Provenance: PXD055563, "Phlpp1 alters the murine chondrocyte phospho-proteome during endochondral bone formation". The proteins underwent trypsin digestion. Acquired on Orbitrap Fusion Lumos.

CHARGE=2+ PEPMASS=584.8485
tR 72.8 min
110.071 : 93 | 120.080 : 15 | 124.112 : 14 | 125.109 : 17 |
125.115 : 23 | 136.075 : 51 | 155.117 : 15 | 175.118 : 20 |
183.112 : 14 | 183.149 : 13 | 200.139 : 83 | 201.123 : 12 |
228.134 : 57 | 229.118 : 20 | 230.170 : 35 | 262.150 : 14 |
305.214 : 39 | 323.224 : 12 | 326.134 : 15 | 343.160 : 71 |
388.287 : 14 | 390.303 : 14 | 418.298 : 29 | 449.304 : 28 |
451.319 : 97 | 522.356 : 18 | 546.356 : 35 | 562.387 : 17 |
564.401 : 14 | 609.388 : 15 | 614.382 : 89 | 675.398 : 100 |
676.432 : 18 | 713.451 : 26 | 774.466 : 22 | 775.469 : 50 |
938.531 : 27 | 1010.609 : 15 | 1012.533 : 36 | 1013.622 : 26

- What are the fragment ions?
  {"y1 +K(tmtpro)": 451.32, "y2 +Y": 614.38, "y3 +V": 713.45, "b2 +NI": 228.13, "b3 +D": 343.16, "b3-17": 326.13, "a2": 200.14, "immonium Y": 136.08, "intact tag": 305.21}

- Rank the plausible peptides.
  NIDLVYK(tmtpro)
ID confidence: fairly high
Also possible: none in contention